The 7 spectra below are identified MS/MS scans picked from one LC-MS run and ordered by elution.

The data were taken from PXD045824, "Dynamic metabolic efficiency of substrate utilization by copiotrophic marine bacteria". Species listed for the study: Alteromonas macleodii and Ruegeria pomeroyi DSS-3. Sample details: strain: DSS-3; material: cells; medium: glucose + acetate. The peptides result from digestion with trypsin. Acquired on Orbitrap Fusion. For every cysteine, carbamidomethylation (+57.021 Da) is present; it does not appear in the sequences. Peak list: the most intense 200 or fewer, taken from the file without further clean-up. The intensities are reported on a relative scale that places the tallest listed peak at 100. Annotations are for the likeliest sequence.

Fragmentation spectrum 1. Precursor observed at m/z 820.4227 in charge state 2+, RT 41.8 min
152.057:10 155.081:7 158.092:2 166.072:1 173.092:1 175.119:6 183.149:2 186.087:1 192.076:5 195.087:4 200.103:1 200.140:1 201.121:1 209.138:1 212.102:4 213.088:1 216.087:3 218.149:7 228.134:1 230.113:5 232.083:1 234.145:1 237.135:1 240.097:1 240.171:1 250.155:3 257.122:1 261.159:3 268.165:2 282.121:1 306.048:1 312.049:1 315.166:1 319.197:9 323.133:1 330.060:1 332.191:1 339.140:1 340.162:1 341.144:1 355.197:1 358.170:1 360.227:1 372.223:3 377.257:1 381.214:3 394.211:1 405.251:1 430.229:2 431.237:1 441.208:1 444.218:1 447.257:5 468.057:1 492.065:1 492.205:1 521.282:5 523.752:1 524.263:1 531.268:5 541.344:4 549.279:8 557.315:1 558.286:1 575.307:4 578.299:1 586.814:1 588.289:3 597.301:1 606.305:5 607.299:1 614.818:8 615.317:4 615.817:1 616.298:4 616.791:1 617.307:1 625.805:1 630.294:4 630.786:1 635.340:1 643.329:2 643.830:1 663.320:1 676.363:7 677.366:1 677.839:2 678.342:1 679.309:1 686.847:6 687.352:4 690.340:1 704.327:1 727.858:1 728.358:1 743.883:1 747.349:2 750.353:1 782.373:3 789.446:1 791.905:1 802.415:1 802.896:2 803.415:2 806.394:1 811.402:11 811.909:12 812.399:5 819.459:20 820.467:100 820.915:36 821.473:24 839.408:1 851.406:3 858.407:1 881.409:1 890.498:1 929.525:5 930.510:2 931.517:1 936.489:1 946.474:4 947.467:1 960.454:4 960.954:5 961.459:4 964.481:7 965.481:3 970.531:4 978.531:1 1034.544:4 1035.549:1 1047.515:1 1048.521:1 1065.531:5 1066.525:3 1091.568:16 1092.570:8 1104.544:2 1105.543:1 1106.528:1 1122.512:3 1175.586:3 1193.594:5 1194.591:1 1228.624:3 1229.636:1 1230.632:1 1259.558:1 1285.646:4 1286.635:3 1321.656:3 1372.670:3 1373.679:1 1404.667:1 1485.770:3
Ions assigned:
218.15: y2 +AK
319.20: y3 +T
447.26: y4 +Q
575.31: y5 +Q
676.36: y6 +T
789.45: y7 +I
890.50: y8 +T
1034.54: y10 +GS
1091.57: y11 +G
1228.62: y12 +H
614.82: y12^2+
1285.65: y13 +G
643.33: y13^2+
1372.67: y14 +S
686.85: y14^2+
1485.77: y15 +L
791.91: y16^2+ +P
155.08: b2 +GP
268.17: b3 +L
355.20: b4 +S
549.28: b6 +GH
606.31: b7 +G
663.32: b8 +G
750.35: b9 +S
851.41: b10 +T
964.48: b11 +I
1065.53: b12 +T
1193.59: b13 +Q
597.30: b13^2+
1321.66: b14 +Q
200.14: y2-H2O
201.12: y2-NH3
430.23: y4-NH3
558.29: y5-NH3
677.84: y14-H2O^2+
250.16: b3-H2O
394.21: b5-H2O
531.27: b6-H2O
588.29: b7-H2O
946.47: b11-H2O
1047.52: b12-H2O
524.26: b12-H2O^2+
1175.59: b13-H2O
1404.67: b15-H2O
240.17: a3
521.28: a6
936.49: a11
173.09: int. TA
195.09: int. GH
212.10: int. TQ-H2O
230.11: int. TQ
257.12: int. QQ
282.12: int. SGH
339.14: int. SGHG
340.16: int. TQQ-H2O
358.17: int. TQQ
615.32: y12^2+ isotope
615.82: y12^2+ 2nd isotope
643.83: y13^2+ isotope
677.37: y6 isotope
678.34: y14-H2O^2+ isotope
687.35: y14^2+ isotope
965.48: b11 isotope
1035.55: y10 isotope
1048.52: b12-H2O isotope
1066.53: b12 isotope
1092.57: y11 isotope
1194.59: b13 isotope
1229.64: y12 isotope
1230.63: y12 2nd isotope
1373.68: y14 isotope
Best hit: GPLSGHGGSTITQQTAK [99%]
Elemental formula: C68H114N22O25
Precursor mass error: -1.0 ppm
Organism: Ruegeria pomeroyi

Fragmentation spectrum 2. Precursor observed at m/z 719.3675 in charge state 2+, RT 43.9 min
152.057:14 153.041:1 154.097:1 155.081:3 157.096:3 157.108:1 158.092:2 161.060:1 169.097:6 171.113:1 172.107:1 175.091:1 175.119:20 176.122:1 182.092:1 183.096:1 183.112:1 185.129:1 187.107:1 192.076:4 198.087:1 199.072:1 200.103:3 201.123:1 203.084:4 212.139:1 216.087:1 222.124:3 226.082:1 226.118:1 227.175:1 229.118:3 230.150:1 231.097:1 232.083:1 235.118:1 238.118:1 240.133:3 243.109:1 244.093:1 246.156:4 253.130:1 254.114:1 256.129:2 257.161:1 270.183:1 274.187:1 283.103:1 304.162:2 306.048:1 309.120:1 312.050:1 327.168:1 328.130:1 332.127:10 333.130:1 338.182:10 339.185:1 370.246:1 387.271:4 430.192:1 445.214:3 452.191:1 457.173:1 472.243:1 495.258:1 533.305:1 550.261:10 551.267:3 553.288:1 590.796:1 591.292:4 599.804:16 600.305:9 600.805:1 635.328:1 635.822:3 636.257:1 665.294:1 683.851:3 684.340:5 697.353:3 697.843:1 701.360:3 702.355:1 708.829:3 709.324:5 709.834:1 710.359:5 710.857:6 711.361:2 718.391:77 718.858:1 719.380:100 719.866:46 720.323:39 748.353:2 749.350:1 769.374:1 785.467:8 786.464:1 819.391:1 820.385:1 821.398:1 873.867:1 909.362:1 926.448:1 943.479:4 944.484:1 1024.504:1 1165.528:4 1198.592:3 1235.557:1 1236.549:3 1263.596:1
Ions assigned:
175.12: y1 +R
533.31: y4 +AMR
943.48: y8
472.24: y8^2+
1198.59: y11 +PGT
599.80: y11^2+
635.33: y12^2+ +A
683.85: y13^2+ +P
169.10: b2 +AP
240.13: b3 +A
495.26: b6 +PGT
157.11: y1-H2O
158.09: y1-NH3
926.45: y8-NH3
590.80: y11-H2O^2+
591.29: y11-NH3^2+
222.12: b3-H2O
212.14: a3
710.36: parent-H2O^2+
710.86: parent-NH3^2+
226.12: int. APG
238.12: int. PGT-H2O
256.13: int. PGT
327.17: int. APGT
332.13: int. EAM
176.12: y1 isotope
333.13: int. EAM isotope
600.31: y11^2+ isotope
600.81: y11^2+ 2nd isotope
711.36: parent-NH3^2+ isotope
944.48: y8 isotope
Best hit: APAPGTPSPEAMRR [90%]
Elemental formula: C60H100N20O19S
Precursor mass error: +0.7 ppm
Organism: Ruegeria pomeroyi

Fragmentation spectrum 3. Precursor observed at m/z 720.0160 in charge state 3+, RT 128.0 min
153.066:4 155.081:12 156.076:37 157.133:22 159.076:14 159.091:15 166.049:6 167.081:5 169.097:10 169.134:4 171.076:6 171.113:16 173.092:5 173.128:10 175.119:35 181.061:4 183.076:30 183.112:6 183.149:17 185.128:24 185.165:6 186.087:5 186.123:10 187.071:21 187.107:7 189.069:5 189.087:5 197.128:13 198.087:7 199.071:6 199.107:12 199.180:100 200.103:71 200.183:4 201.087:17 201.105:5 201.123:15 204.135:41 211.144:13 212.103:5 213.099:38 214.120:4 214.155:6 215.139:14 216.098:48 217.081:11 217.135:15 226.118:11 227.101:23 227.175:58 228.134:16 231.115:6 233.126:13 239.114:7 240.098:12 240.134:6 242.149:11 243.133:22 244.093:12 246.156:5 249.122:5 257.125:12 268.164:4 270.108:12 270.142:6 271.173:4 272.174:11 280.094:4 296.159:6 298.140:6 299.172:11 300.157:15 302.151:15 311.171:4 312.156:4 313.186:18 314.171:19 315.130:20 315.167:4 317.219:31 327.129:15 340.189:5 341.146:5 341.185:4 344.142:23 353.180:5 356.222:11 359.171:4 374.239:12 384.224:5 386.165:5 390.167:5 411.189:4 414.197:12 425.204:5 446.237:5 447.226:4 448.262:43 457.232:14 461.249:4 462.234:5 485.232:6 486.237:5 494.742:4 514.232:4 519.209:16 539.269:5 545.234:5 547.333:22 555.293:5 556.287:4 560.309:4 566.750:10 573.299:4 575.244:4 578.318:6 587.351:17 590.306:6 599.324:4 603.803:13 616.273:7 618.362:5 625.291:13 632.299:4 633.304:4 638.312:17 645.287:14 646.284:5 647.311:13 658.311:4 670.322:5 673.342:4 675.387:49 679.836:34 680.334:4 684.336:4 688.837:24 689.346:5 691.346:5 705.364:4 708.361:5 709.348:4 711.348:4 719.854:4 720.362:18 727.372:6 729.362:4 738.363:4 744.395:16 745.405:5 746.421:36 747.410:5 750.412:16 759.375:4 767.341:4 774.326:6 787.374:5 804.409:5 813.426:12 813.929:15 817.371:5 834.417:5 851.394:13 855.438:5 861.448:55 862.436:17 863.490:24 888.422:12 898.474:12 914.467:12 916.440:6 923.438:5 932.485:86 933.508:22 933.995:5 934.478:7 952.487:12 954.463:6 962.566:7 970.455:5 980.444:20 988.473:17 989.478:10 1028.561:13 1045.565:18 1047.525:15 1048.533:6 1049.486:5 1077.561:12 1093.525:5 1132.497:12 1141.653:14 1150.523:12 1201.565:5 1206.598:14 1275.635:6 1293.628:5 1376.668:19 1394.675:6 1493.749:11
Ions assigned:
156.08: y1 +H
213.10: y2 +G
344.14: y3 +M
457.23: y4 +I
645.29: y6 +GM
774.33: y7 +E
1201.57: y11
923.44: y17^2+
200.10: b2 +AQ
313.19: b3 +L
384.22: b4 +A
183.08: b2-NH3
296.16: b3-NH3
201.11: b2 isotope
646.28: y6 isotope
Best hit: AQLAELAMEKDALEGMIMGH [90%]
Elemental formula: C91H152N24O30S3
Precursor mass error: -0.3 ppm
Organism: Ruegeria pomeroyi

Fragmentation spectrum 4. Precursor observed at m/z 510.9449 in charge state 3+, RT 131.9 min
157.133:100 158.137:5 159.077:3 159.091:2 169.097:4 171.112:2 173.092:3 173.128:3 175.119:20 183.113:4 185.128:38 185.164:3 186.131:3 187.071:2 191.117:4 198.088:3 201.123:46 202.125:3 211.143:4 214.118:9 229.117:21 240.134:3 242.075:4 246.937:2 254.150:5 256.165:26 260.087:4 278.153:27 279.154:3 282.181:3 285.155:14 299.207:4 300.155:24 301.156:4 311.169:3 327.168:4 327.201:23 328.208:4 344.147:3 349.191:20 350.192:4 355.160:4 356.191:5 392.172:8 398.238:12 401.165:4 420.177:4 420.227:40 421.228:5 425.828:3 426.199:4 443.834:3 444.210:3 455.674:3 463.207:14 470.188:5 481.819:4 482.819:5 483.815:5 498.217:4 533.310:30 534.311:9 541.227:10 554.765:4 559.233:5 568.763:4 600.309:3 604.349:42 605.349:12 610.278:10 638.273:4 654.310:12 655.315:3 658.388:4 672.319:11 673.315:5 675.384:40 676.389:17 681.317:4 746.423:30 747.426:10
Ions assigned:
278.15: y2 +MK
349.19: y3 +A
420.23: y4 +A
533.31: y5 +I
604.35: y6 +A
675.38: y7 +A
746.42: y8 +A
185.13: b2 +AI
300.16: b3 +D
672.32: b7
654.31: b7-H2O
157.13: a2
173.13: int. SL-CO
183.11: int. SL-H2O
201.12: int. SL
214.12: int. AAA
229.12: int. ID
242.08: int. DGS-H2O
256.17: int. LAA
260.09: int. DGS
327.20: int. LAAA
344.15: int. DLD
401.17: int. DLDG
158.14: a2 isotope
186.13: b2 isotope
202.13: int. SL isotope
279.15: y2 isotope
301.16: b3 isotope
350.19: y3 isotope
421.23: y4 isotope
534.31: y5 isotope
605.35: y6 isotope
655.32: b7-H2O isotope
676.39: y7 isotope
747.43: y8 isotope
Best hit: AIDLDGSLAAAIAAMK [99%]
Elemental formula: C66H115N17O22S
Precursor mass error: +0.4 ppm
Organism: Ruegeria pomeroyi

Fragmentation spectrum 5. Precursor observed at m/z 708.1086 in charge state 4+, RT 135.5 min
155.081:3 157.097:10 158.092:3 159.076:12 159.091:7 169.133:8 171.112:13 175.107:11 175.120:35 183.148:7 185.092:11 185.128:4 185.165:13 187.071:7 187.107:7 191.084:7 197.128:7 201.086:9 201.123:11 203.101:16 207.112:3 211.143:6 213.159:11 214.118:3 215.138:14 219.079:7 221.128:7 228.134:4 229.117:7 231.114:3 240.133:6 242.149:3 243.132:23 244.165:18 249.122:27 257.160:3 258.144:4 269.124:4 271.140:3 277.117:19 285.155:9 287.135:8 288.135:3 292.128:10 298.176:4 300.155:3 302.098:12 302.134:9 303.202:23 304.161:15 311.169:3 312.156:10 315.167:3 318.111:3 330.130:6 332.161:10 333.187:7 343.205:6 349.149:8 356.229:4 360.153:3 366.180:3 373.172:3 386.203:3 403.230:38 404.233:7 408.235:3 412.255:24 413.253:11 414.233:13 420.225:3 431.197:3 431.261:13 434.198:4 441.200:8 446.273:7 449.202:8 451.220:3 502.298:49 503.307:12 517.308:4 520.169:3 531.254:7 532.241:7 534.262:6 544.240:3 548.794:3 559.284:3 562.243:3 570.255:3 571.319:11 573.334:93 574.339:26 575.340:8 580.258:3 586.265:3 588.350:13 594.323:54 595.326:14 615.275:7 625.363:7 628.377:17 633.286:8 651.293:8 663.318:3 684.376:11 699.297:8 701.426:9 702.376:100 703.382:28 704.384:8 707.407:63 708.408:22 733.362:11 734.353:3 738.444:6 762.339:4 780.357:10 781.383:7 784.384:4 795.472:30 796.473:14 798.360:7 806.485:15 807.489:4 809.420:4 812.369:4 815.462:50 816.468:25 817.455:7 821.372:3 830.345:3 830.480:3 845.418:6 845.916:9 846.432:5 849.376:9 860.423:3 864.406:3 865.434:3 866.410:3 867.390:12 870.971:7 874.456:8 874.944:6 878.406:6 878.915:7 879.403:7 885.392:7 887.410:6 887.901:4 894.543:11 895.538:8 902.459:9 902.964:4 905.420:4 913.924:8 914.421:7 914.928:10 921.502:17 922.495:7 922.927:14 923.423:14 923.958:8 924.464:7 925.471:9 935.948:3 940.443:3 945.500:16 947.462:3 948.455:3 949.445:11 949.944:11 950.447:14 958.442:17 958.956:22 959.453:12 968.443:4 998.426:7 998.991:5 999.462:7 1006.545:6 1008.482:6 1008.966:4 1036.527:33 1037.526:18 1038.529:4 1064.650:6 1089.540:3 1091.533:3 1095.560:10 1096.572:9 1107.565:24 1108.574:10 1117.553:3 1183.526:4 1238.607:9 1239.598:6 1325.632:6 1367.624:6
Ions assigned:
175.12: y1 +R
304.16: y2 +E
403.23: y3 +V
502.30: y4 +V
573.33: y5 +A
702.38: y6 +E
815.46: y7 +L
408.24: y7^2+
874.46: y17^2+
159.08: b2 +TG
258.14: b3 +V
315.17: b4 +G
968.44: b11
1183.53: b13 +NT
887.41: b19^2+
922.93: b20^2+ +A
958.44: b21^2+ +A
158.09: y1-NH3
287.14: y2-NH3
386.20: y3-NH3
548.79: y11-NH3^2+
240.13: b3-H2O
531.25: b6-H2O
879.40: b10-H2O
878.41: b19-H2O^2+
913.92: b20-H2O^2+
949.45: b21-H2O^2+
998.99: b22-H2O^2+
999.46: b22-NH3^2+
940.44: a11
214.12: int. GVG
242.15: int. LGA
292.13: int. GSF
300.16: int. EAV
349.15: int. GSFG
534.26: int. PAHDL
404.23: y3 isotope
574.34: y5 isotope
575.34: y5 2nd isotope
703.38: y6 isotope
704.38: y6 2nd isotope
816.47: y7 isotope
878.92: b19-H2O^2+ isotope
914.42: b20-H2O^2+ isotope
914.93: b20-H2O^2+ 2nd isotope
923.42: b20^2+ isotope
949.94: b21-H2O^2+ isotope
950.45: b21-H2O^2+ 2nd isotope
Best hit: TGVGSFGGSFANTPAHDLGAAVLEAVVER [90%]
Elemental formula: C124H193N35O41
Precursor mass error: -1.4 ppm
Organism: Ruegeria pomeroyi

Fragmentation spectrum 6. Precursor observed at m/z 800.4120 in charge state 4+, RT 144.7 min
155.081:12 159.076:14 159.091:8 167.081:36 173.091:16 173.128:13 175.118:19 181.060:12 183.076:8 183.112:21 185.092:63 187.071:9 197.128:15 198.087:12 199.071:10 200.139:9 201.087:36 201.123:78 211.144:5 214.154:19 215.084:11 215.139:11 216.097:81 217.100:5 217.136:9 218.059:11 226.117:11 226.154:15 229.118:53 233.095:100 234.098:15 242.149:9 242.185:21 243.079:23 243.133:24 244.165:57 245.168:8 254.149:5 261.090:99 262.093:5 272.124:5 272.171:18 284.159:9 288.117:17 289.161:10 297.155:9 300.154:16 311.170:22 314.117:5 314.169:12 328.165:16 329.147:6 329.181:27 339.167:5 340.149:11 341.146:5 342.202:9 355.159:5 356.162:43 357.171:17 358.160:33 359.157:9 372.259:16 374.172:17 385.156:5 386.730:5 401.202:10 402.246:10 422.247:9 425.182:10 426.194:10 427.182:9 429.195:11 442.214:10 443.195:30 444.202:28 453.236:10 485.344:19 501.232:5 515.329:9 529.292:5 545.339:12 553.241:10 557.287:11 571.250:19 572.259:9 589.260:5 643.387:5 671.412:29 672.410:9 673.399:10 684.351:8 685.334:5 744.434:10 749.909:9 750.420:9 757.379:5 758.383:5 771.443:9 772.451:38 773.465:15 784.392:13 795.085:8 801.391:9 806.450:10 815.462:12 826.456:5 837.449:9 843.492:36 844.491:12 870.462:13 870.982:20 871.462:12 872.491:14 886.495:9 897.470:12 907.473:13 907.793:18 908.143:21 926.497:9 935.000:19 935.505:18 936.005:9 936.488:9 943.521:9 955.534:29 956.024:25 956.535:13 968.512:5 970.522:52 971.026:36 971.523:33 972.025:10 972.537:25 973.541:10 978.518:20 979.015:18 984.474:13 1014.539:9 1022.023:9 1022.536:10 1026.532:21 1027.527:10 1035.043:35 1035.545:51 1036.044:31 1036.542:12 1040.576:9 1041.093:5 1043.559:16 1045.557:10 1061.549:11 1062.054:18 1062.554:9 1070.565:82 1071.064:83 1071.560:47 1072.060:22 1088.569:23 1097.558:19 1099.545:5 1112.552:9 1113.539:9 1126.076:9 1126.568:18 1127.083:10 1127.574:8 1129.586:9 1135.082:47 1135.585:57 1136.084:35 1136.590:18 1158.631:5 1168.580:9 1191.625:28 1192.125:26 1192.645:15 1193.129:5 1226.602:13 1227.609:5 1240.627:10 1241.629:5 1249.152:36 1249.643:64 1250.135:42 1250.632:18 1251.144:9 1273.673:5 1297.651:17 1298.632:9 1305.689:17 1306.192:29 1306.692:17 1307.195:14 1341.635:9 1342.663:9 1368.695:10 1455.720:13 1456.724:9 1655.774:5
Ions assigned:
244.17: y2 +PK
372.26: y3 +K
485.34: y4 +L
671.41: y6 +GE
772.45: y7 +T
386.73: y7^2+
843.49: y8 +A
422.25: y8^2+
1043.56: y10 +AE
749.91: y14^2+
806.45: y15^2+ +L
935.00: y17^2+ +EQ
970.52: y18^2+ +A
1035.04: y19^2+ +E
1070.57: y20^2+ +A
1135.08: y21^2+ +E
1191.63: y22^2+ +L
1249.15: y23^2+ +D
1305.69: y24^2+ +I
261.09: b2 +EM
374.17: b3 +L
589.26: b5 +SQ
226.15: y2-H2O
826.46: y8-NH3
1026.53: y10-NH3
926.50: y17-NH3^2+
1061.55: y20-H2O^2+
1062.05: y20-NH3^2+
1126.08: y21-H2O^2+
1126.57: y21-NH3^2+
1240.63: y23-NH3^2+
243.08: b2-H2O
356.16: b3-H2O
443.20: b4-H2O
571.25: b5-H2O
233.10: a2
272.12: int. AEA
288.12: int. TGE
300.15: int. ADL
311.17: int. LSQ-H2O
314.17: int. LEA
329.15: int. AEQ
329.18: int. LSQ
340.15: int. DLE-H2O
342.20: int. IDL
358.16: int. DLE
359.16: int. EATG
401.20: int. TGEL
429.20: int. DLEA
234.10: a2 isotope
245.17: y2 isotope
262.09: b2 isotope
572.26: b5-H2O isotope
672.41: y6 isotope
844.49: y8 isotope
935.51: y17^2+ isotope
936.01: y17^2+ 2nd isotope
971.03: y18^2+ isotope
971.52: y18^2+ 2nd isotope
972.03: y18^2+ 3rd isotope
1027.53: y10-NH3 isotope
1035.55: y19^2+ isotope
1036.04: y19^2+ 2nd isotope
1036.54: y19^2+ 3rd isotope
1062.55: y20-NH3^2+ isotope
1071.06: y20^2+ isotope
1071.56: y20^2+ 2nd isotope
1072.06: y20^2+ 3rd isotope
1135.59: y21^2+ isotope
1136.08: y21^2+ 2nd isotope
1136.59: y21^2+ 3rd isotope
1192.13: y22^2+ isotope
1249.64: y23^2+ isotope
1250.14: y23^2+ 2nd isotope
1250.63: y23^2+ 3rd isotope
1306.19: y24^2+ isotope
1306.69: y24^2+ 2nd isotope
1307.20: y24^2+ 3rd isotope
Best hit: EMLSQIDLEAEAEQLRADLAEATGELKPK [99%]
Elemental formula: C136H228N36O50S
Precursor mass error: +2.0 ppm
Organism: Ruegeria pomeroyi

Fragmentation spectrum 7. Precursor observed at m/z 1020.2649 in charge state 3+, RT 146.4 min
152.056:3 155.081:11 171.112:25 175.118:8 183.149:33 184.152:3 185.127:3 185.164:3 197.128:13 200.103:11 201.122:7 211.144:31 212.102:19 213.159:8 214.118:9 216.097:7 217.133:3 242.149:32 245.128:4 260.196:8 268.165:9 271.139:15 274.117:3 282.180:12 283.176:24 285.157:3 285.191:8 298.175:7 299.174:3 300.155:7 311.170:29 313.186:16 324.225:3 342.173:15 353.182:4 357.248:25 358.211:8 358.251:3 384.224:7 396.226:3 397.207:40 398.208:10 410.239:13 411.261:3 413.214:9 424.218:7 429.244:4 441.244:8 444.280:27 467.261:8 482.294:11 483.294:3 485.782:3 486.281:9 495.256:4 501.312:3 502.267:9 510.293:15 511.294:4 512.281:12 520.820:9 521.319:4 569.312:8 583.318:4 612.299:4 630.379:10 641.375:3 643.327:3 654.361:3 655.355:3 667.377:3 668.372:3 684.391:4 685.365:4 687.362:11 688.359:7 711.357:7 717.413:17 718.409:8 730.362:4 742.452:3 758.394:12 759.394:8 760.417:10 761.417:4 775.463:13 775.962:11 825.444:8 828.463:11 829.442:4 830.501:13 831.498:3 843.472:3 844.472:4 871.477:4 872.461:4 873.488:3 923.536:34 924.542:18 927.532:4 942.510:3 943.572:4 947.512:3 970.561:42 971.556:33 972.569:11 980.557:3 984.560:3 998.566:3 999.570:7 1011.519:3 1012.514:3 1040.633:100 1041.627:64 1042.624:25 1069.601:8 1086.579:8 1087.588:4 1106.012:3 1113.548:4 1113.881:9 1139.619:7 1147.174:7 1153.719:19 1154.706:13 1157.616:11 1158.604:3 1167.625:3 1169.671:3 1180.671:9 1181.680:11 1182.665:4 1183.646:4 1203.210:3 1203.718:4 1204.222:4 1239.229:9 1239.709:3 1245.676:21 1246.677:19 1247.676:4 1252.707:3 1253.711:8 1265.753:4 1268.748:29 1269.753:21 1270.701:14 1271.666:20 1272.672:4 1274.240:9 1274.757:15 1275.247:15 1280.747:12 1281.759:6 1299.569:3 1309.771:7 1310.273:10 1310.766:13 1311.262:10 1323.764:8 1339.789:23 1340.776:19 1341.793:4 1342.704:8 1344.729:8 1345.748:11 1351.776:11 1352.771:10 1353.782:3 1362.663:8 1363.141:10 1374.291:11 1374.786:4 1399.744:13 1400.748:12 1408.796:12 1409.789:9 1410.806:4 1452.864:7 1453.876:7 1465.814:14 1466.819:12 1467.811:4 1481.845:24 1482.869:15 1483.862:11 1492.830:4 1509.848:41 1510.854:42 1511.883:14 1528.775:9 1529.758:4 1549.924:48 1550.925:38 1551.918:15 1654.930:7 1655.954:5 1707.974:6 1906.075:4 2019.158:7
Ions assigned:
260.20: y2 +LK
357.25: y3 +P
444.28: y4 +S
630.38: y6 +SV
717.41: y7 +S
830.50: y8 +L
943.57: y9 +L
1040.63: y10 +P
520.82: y10^2+
1153.72: y11 +L
1268.75: y12 +D
1339.79: y13 +A
1452.86: y14 +L
1549.92: y15 +P
775.46: y15^2+
1707.97: y17 +GT
1203.21: y23^2+
1274.24: y25^2+ +AA
1309.77: y26^2+ +A
171.11: b2 +VA
242.15: b3 +A
313.19: b4 +A
441.24: b5 +Q
512.28: b6 +A
583.32: b7 +A
654.36: b8 +A
923.54: b10 +LR
1280.75: b13 +PFL
1351.78: b14 +A
1408.80: b15 +G
1509.85: b16 +T
1906.08: b20
2019.16: b21 +L
424.22: b5-NH3
495.26: b6-NH3
1492.83: b16-NH3
285.19: a4
1481.85: a16
214.12: int. AAA
271.14: int. AAQ
282.18: int. PLA
298.18: int. SPL
300.16: int. LAD
324.23: int. LPL
342.17: int. AAAQ
358.21: int. PFL
397.21: int. PLAD
411.26: int. PLLS
510.29: int. PLADL
358.25: y3 isotope
398.21: int. PLAD isotope
511.29: int. PLADL isotope
521.32: y10^2+ isotope
775.96: y15^2+ isotope
831.50: y8 isotope
924.54: b10 isotope
1041.63: y10 isotope
1042.62: y10 2nd isotope
1203.72: y23^2+ isotope
1204.22: y23^2+ 2nd isotope
1269.75: y12 isotope
1281.76: b13 isotope
1310.27: y26^2+ isotope
1310.77: y26^2+ 2nd isotope
1311.26: y26^2+ 3rd isotope
1352.77: b14 isotope
1353.78: b14 2nd isotope
1409.79: b15 isotope
1453.88: y14 isotope
1510.85: b16 isotope
1550.93: y15 isotope
1551.92: y15 2nd isotope
Best hit: VAAAQAAALRPFLAGTPLADLPLLSSVSPLK [99%]
Elemental formula: C141H236N36O39
Precursor mass error: +4.5 ppm
Organism: Ruegeria pomeroyi
Likely interfering peptide: LAETLDSIVSQIMPGGVVGFAPLSEANVLK (3+), giving b2 185.13, b6 643.33, b7 730.36, y7 760.42, b9 942.51, y12 1245.68